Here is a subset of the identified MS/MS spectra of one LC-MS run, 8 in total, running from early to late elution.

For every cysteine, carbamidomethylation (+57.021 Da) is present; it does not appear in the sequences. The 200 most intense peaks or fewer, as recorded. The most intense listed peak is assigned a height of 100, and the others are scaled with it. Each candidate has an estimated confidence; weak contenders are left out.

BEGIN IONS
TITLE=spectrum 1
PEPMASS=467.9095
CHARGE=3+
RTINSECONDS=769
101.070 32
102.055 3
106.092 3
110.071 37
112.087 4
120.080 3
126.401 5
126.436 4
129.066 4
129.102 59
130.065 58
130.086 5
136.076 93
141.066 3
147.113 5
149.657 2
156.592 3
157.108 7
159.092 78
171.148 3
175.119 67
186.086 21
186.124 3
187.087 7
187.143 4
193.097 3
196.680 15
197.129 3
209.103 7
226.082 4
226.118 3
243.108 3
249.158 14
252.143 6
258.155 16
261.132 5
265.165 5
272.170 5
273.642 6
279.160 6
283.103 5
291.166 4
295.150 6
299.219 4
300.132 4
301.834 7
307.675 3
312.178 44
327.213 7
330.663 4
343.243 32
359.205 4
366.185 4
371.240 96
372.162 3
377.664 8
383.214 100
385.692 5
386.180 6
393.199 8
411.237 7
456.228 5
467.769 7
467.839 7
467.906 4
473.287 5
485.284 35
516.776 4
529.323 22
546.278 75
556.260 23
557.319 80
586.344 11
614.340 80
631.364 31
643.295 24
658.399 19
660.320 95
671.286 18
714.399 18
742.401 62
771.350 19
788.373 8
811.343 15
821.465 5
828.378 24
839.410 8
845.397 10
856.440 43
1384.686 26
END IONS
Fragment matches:
ion	m/z
y3	383.214
b3	371.240
y5	660.320
imm Y	136.076
b5	614.340
b4	557.319
imm W	159.092
y4	546.278
y1	175.119
b6	742.401
y2	312.178
b7	856.440
imm H	110.071
a3	343.243
imm Q	101.070
y7-NH3	828.378
y5-NH3	643.295
a4	529.323
int GQ	186.086
y6-NH3	771.350
a6	714.399
b2	258.155
a5	586.344
y7	845.397
b7-NH3	839.410
y6	788.373
y1-H2O	157.108
int AH	209.103
b4++	279.160
y2-NH3	295.150
y4++	273.642
y6-NH3++	386.180
imm R-NH3	112.087
precursor+++	467.906
y3-NH3	366.185
y5++	330.663
int GQN	300.132
int QN	243.108
b3++	186.124
y2++	156.592
b5++	307.675
Top hit: RTIWGQNYAHR - confident
Calculated mass: 1400.7062 Da
Precursor error: +0.4 ppm
Intensity explained: 72%

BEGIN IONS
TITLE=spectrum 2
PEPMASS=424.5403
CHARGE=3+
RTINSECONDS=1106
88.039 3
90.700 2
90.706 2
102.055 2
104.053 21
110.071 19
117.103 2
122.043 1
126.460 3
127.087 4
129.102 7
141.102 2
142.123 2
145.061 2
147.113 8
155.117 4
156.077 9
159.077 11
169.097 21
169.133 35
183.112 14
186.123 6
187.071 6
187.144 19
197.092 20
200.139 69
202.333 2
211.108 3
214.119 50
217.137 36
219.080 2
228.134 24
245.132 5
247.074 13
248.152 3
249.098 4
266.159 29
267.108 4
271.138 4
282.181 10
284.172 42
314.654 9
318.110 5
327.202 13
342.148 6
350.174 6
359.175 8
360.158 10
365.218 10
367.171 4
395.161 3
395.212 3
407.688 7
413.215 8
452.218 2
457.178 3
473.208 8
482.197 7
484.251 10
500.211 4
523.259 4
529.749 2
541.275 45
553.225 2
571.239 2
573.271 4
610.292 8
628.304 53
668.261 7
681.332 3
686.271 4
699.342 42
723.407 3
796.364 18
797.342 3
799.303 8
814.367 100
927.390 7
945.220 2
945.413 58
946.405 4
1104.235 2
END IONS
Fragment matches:
ion	m/z
y8	814.367
int NL-CO	200.139
y9	945.413
y6	628.304
b2	214.119
y5	541.275
y7	699.342
y2	284.172
int LM-CO	217.137
y2-H2O	266.159
int NL	228.134
imm M	104.053
b2-NH3	197.092
imm H	110.071
y8-H2O	796.364
int MD	247.074
b3	327.202
int AS	159.077
y4	484.251
int LMD	360.158
y6++	314.654
int NLM	359.175
y9++	473.208
y1	147.113
y3	413.215
y6-H2O	610.292
y8++	407.688
y9-H2O	927.390
y1-H2O	129.102
a2	186.123
int DA	187.071
y7++	350.174
int LM	245.132
int MDA	318.110
int EH	267.108
y5++	271.138
b5	573.271
y5-H2O	523.259
int EH-H2O	249.098
imm D	88.039
y7-H2O	681.332
y8-NH3	797.342
y10++	529.749
int MD-CO	219.080
int SG	145.061
imm E	102.055
Top hit: VNLMDASGAEHK - confident
Calculated mass: 1270.5976 Da
Precursor error: +1.2 ppm
Intensity explained: 79%

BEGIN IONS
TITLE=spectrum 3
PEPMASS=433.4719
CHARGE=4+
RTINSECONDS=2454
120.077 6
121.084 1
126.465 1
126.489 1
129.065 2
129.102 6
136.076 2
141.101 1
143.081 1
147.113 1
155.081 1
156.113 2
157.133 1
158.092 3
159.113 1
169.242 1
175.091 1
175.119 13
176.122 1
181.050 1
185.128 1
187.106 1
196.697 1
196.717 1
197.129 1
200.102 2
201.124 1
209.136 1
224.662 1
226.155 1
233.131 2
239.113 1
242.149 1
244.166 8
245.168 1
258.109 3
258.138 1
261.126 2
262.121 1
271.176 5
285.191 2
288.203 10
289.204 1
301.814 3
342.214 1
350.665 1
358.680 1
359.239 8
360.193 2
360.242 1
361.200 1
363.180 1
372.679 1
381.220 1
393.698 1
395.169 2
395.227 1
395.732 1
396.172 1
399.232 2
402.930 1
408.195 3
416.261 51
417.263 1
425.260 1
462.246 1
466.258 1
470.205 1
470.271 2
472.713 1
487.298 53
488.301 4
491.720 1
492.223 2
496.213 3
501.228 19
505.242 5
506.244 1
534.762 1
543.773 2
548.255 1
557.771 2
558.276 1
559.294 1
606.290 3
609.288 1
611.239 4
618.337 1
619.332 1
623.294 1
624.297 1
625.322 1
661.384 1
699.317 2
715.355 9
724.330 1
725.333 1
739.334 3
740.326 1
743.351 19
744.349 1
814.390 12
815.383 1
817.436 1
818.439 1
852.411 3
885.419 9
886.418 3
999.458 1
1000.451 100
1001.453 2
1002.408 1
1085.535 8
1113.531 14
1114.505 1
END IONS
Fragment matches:
ion	m/z
b10	1000.451
y5	487.298
y4	416.261
b7	743.351
b11	1113.531
y1	175.119
b8	814.390
y2	288.203
a7	715.355
b9	885.419
y3	359.239
a11	1085.535
y2-NH3	271.176
b5	505.242
y5 isotope	488.301
b6	606.290
int AAD	258.109
b9 isotope	886.418
y1-NH3	158.092
int AG	129.065
int AGA	200.102
b10 isotope	1001.453
y4-NH3	399.232
b10-NH3++	492.223
int HAAD	395.169
y5-NH3	470.271
y4 isotope	417.263
int AA	143.081
b10-H2O++	491.720
y6	618.337
y3-NH3	342.214
b5 isotope	506.244
int AL	185.128
int GAL	242.149
int AL-CO	157.133
int TH	239.113
y3 isotope	360.242
b3	262.121
y1 isotope	176.122
b7 isotope	744.349
int HAAD isotope	396.172
y2 isotope	289.204
Top hit: GGFKDTHAADLMAGALR - confident
Calculated mass: 1729.8570 Da
Precursor error: +0.9 ppm
Intensity explained: 76%

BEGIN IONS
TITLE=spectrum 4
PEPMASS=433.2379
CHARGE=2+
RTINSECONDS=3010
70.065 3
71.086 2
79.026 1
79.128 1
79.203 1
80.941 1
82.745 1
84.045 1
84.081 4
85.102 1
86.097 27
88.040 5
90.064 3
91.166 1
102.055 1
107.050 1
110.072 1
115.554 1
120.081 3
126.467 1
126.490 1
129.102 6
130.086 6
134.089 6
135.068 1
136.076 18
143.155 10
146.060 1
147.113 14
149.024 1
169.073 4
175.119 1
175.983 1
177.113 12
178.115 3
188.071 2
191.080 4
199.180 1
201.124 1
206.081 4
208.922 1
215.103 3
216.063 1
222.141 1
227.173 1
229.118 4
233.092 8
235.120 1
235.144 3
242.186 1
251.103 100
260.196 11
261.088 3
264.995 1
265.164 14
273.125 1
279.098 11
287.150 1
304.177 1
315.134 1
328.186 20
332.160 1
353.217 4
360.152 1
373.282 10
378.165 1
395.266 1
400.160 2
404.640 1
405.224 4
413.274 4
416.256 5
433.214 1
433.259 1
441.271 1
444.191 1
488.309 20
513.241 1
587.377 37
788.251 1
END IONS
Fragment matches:
ion	m/z
a2	251.103
y5	587.377
imm L/I	86.097
y4	488.309
int VDL	328.186
imm Y	136.076
y1	147.113
y2	260.196
b2	279.098
y3	373.282
y1-H2O	129.102
y1-NH3	130.086
a1	88.040
int DL	229.118
imm K-NH3	84.081
int VD	215.103
b2-H2O	261.088
int DL-CO	201.124
b3	378.165
int LI-CO	199.180
int VDLI	441.271
b3-H2O	360.152
y2-H2O	242.186
int LI	227.173
Top hit: DYVDLIK - confident
Calculated mass: 864.4593 Da
Precursor error: +2.3 ppm
Intensity explained: 70%

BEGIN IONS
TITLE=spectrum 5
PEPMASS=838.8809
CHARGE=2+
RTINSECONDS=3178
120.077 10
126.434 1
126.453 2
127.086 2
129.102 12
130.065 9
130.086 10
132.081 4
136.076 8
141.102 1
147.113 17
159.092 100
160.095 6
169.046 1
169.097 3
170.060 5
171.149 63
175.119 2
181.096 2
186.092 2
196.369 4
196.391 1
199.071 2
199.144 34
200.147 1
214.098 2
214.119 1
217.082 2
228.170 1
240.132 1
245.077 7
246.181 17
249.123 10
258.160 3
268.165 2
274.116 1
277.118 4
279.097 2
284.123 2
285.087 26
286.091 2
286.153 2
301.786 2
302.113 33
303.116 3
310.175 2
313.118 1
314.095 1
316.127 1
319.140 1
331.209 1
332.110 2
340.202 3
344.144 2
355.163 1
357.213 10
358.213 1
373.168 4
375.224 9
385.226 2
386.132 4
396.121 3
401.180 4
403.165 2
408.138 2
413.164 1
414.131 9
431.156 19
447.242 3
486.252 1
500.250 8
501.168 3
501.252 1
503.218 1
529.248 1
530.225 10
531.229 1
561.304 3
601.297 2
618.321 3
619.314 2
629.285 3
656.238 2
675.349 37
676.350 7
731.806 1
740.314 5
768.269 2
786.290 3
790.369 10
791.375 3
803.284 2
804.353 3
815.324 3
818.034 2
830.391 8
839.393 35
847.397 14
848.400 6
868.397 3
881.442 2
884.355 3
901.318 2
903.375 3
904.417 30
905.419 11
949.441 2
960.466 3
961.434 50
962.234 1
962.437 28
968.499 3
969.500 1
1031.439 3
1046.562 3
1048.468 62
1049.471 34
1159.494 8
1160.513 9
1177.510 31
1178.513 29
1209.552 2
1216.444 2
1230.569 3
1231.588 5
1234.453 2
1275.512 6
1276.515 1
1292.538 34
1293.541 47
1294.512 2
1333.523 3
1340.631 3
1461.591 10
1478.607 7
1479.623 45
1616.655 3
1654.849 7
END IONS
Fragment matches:
ion	m/z
imm W	159.092
a2	171.149
y11	1048.468
y10	961.434
y13 isotope	1293.541
y6	675.349
b2	199.144
y11 isotope	1049.471
y13	1292.538
int WD	302.113
y12	1177.510
y9	904.417
y12 isotope	1178.513
y10 isotope	962.437
int WDE	431.156
y1	147.113
y2	246.181
y8	847.397
y1-H2O	129.102
y9 isotope	905.419
int VWDE	530.225
y14-NH3	1461.591
y7	790.369
y3-H2O	357.213
y1-NH3	130.086
y3	375.224
y12-H2O	1159.494
b4	500.250
int DE	245.077
y6 isotope	676.350
y14	1478.607
imm W isotope	160.095
y13-NH3	1275.512
y8 isotope	848.400
int VWD	401.180
y11-NH3	1031.439
y7 isotope	791.375
y5	618.321
y4	561.304
int VW-CO	258.160
b5	629.285
int WD isotope	303.116
int DES	332.110
b3	385.226
int VW	286.153
int ES	217.082
int ES-H2O	199.071
y5-NH3	601.297
int WD-CO	274.116
int WE	316.127
y2-H2O	228.170
b4 isotope	501.252
b2 isotope	200.147
int VWDE isotope	531.229
y3-H2O isotope	358.213
y13-NH3 isotope	1276.515
Top hit: VVWDESGGGDGGWEVK - confident
Calculated mass: 1675.7478 Da
Precursor error: -0.3 ppm
Intensity explained: 72%

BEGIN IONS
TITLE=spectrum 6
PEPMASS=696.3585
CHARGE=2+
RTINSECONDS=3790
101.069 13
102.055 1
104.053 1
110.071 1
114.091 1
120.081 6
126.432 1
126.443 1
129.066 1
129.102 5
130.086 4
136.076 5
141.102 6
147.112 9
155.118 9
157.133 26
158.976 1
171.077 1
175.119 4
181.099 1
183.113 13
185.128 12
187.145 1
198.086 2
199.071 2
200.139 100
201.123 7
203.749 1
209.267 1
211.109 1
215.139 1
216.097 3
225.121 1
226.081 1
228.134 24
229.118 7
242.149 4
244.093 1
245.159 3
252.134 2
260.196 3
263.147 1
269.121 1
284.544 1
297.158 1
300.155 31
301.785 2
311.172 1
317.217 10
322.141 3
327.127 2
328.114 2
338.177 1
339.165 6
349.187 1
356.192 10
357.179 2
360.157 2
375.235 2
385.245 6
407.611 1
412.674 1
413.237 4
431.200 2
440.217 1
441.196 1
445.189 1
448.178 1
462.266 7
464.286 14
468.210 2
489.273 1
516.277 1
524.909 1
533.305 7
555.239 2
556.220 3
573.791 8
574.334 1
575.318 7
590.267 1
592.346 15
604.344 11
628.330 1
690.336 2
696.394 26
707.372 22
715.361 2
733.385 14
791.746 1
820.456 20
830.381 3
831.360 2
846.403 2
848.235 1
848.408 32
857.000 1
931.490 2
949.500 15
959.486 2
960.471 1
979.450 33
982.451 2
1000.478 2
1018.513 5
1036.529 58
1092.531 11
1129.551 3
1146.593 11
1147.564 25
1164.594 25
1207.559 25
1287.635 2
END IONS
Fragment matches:
ion	m/z
a2	200.139
y9	1036.529
y10-NH3	1147.564
y10	1164.594
b2	228.134
y6	707.372
y7	820.456
y5	592.346
y8	949.500
y4	464.286
y3	317.217
b3	356.192
y1	147.112
y10-H2O++	573.791
int LD	229.118
int LD-CO	201.123
y5-NH3	575.318
imm F	120.081
b3-NH3	339.165
y9-H2O	1018.513
y1-H2O	129.102
int IQ	242.149
y1-NH3	130.086
y2	260.196
int QS	216.097
int LDQ	357.179
int QS-H2O	198.086
b5-NH3	555.239
y8-H2O	931.490
imm E	102.055
b2-NH3	211.109
int DQ	244.093
Top hit: NIQSELDQFGLK - fairly confident
Calculated mass: 1390.7092 Da
Precursor error: -4.9 ppm
Intensity explained: 52%

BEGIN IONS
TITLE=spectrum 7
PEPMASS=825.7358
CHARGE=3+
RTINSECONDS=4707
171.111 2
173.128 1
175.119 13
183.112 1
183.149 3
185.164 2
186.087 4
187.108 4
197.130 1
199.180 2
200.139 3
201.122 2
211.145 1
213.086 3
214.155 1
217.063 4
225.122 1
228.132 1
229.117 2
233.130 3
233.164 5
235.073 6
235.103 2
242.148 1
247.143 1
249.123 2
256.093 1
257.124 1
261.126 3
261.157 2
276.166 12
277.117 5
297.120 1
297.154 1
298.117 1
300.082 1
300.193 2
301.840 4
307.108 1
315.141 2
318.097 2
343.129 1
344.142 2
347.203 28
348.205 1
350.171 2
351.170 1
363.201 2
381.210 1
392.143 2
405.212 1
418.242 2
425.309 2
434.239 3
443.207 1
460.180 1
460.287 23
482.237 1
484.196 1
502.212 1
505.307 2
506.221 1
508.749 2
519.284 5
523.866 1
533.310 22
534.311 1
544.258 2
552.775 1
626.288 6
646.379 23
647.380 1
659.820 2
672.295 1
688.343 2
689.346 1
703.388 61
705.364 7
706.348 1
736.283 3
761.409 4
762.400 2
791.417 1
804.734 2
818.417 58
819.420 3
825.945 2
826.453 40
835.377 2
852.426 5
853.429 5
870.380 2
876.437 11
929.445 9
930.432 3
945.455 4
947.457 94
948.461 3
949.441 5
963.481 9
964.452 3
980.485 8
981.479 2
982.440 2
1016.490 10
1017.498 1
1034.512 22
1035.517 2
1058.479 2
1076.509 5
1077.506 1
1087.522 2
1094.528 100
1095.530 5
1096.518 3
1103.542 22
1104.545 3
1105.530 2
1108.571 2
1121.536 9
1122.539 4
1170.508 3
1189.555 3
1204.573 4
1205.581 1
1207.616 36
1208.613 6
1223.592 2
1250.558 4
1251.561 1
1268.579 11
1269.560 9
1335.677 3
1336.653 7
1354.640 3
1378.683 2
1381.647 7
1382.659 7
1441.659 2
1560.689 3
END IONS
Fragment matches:
ion	m/z
y9	1094.528
y8	947.457
y6	703.388
y7	818.417
y10	1207.616
y3	347.203
b6	646.379
y4	460.287
b11-H2O	1103.542
b5	533.310
b10	1034.512
y1	175.119
y2	276.166
b12	1268.579
b8	876.437
b10-H2O	1016.490
y8-H2O	929.445
b11	1121.536
b9	963.481
b13	1381.647
y11-H2O	1336.653
b13 isotope	1382.659
int SM[+15.9949]	235.073
b12-NH3++	626.288
y10 isotope	1208.613
y9 isotope	1095.530
int FE	277.117
int LF-CO	233.164
y9-H2O	1076.509
b7	761.409
int SM[+15.9949]-H2O	217.063
b12-H2O	1250.558
b11 isotope	1122.539
b9-H2O	945.455
b4	434.239
int M[+15.9949]L-CO	233.130
int M[+15.9949]L	261.126
b11-H2O isotope	1104.545
y7 isotope	819.420
y8-NH3	930.432
y11	1354.640
b2	200.139
y8 isotope	948.461
int FE-CO	249.123
y12	1441.659
b3	363.201
int AV	171.111
int LD	229.117
int LDD	344.142
int LF	261.157
int LD-CO	201.122
int FED	392.143
b10 isotope	1035.517
b10-H2O++	508.749
int AYAV	405.212
b7++	381.210
b2-NH3	183.112
y3 isotope	348.205
b12-H2O isotope	1251.561
y9-H2O isotope	1077.506
b9++	482.237
b6 isotope	647.380
b5 isotope	534.311
b10-H2O isotope	1017.498
Top hit: KAYAVLDDSASM[+15.9949]LFEDGWIATR - confident
Calculated mass: 2474.1788 Da
Precursor error: +2.7 ppm
Intensity explained: 77%

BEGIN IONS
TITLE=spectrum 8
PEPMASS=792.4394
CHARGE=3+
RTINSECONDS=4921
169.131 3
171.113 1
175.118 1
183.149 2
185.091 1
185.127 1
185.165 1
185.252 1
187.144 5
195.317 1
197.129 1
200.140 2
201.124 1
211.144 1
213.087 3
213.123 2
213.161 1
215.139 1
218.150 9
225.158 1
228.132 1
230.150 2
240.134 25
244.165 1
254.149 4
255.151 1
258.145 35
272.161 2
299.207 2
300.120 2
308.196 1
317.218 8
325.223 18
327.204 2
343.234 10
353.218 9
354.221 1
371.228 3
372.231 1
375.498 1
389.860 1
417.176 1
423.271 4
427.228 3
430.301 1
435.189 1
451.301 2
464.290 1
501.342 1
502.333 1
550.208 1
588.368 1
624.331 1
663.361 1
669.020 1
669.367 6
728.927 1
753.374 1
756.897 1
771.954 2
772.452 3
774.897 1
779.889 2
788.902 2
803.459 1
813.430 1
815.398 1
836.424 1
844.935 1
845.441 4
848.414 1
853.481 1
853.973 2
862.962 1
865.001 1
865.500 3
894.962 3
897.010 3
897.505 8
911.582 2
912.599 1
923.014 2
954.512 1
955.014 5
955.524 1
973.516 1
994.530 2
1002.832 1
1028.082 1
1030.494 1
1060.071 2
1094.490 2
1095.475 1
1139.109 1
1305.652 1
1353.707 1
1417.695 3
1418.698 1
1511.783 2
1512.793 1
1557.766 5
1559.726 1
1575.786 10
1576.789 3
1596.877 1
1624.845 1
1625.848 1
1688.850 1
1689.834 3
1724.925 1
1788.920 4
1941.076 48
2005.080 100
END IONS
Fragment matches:
ion	m/z
y18	2005.080
y18-CH4SO	1941.076
b3	258.145
b3-H2O	240.134
a4	343.234
y2	218.150
b4-H2O	353.218
y3	317.218
int TL-CO	187.144
int GTL-H2O	254.149
y16++	897.010
int PD	213.087
b4	371.228
int PDS	300.120
y18-NH3++	994.530
int GTL	272.161
y3-H2O	299.207
y2-H2O	200.140
y9	911.582
y14++	771.954
int LP-CO	183.149
a3	230.150
int PD-CO	185.091
y6	588.368
y4	430.301
y17++	954.512
int LP	211.144
y15++	853.481
y16-CH4SO++	865.001
b10-H2O	1030.494
int TL-H2O	197.129
b8-H2O	815.398
b18++	973.516
y5	501.342
int TL	215.139
int IV	213.161
int IV-CO	185.165
int AI	185.127
y2-NH3	201.124
int VA	171.113
b4-H2O isotope	354.221
int GTL-H2O isotope	255.151
b4 isotope	372.231
Top hit: VGTLPDSYSQM[+15.9949]LRPILSAIVAK - fairly confident
Calculated mass: 2374.2930 Da
Precursor error: +1.4 ppm
Intensity explained: 68%

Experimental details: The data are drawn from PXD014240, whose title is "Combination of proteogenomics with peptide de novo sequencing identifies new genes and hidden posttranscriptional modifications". The sample was sourced from Sordaria macrospora. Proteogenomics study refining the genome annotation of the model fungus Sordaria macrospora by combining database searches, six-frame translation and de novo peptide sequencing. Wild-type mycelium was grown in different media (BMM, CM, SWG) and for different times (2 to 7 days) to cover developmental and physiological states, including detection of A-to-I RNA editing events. Conditions of this sample: strain: R19027 (wild type); genotype: wild type; genome: PRJNA391581; material: mycelium; time: 7 days; medium: BMM liquid medium; method: trypsin digestion, pH 8. Enzymatic digestion was performed using trypsin.